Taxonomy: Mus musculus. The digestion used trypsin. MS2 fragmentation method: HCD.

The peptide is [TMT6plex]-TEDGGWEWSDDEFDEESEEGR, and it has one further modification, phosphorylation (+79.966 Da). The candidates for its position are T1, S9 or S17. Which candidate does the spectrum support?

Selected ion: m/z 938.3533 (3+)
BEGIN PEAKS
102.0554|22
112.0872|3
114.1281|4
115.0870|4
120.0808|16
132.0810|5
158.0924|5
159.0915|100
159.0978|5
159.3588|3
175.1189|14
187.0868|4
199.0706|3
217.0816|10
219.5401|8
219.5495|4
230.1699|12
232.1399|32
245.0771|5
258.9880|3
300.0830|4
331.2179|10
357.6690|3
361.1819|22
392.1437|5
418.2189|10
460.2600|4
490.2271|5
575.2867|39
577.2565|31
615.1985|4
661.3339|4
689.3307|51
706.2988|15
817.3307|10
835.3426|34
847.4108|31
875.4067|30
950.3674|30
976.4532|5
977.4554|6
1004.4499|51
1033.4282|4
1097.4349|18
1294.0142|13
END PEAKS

b3+ at 575.2867, b5+ at 689.3307 and b7+ at 1004.4499: consistent with S9, not with T1. A modification at S9 accounts for y5+ at 577.2565, y7+ at 835.3426 and y8+ at 950.3674, whereas one at S17 does not. The site of modification is S9; the peptide is [TMT6plex]-TEDGGWEWS[Phospho]DDEFDEESEEGR.

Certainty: secure
Peak annotations:
mz,ion
102.0554,immonium E
112.0872,immonium R-NH3
120.0808,immonium F
158.0924,y1-NH3+
159.0915,immonium W
175.1189,y1+
199.0706,int. ES-H2O
217.0816,int. ES
230.1699,cleaved tag
232.1399,y2+
245.0771,int. ED
331.2179,b1+
361.1819,y3+
392.1437,int. DEF
460.2600,b2+
490.2271,y4+
575.2867,b3+
577.2565,y5+
661.3339,a5+
689.3307,b5+
706.2988,y6+
817.3307,y7-H2O+
835.3426,y7+
847.4108,a6+
875.4067,b6+
950.3674,y8+
976.4532,a7+
977.4554,a7+ iso1
1004.4499,b7+
1097.4349,y9+